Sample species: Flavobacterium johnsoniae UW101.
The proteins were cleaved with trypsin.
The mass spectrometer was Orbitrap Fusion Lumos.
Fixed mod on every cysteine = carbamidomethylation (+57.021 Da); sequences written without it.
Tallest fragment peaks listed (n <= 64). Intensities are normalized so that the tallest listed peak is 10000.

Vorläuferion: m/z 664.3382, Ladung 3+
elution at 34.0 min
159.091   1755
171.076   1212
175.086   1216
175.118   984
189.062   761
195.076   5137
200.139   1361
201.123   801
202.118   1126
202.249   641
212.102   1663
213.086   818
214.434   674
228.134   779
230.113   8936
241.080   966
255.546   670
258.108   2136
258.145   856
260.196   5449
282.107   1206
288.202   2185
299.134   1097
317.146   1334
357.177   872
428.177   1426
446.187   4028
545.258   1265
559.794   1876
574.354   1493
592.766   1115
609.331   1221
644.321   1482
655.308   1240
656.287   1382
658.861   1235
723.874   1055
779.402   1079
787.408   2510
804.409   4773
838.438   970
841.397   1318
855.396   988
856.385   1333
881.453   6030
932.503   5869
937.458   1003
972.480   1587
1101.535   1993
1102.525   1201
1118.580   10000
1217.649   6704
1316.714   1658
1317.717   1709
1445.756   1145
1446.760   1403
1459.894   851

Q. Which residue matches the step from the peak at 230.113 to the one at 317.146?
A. The gap amounts to 87.033; the matching residue is serine (S) at residue mass 87.032.

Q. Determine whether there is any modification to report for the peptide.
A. None to report.

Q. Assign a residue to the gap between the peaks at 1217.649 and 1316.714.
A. The gap amounts to 99.065; the matching residue is valine (V) at residue mass 99.068.

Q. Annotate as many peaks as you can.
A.
260.196	y2 +LK
574.354	y5 +NSI
804.409	y7 +DD
932.503	y8 +K
1118.580	y9 +W
559.794	y9^2
1217.649	y10 +V
609.331	y10^2
1316.714	y11 +V
658.861	y11^2
1445.756	y12 +E
787.408	y13^2 +Q
881.453	y15^2 +ST
230.113	b2 +TQ
317.146	b3 +S
212.102	b2-H2O
213.086	b2-NH3
299.134	b3-H2O
202.118	a2
201.123	int. SI
258.108	int. QE
357.177	int. QEV
446.187	int. STQE
159.091	Imm-W
1317.717	y11 isotope
1446.760	y12 isotope

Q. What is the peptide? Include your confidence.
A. TQSTQEVVWKDDNSILK
Reliability: 0.99
Other possibilities: nothing close

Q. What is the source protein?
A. Glutamyl-tRNA synthetase (Fjoh_1005, A5FL88), residues 305 to 321.

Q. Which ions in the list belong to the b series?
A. b2 and b3.

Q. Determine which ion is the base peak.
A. The m/z 1118.580 peak is y9, meaning the last 9 residues (WKDDNSILK), charge 1+.

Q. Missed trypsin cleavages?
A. The sequence shows 1: after K10.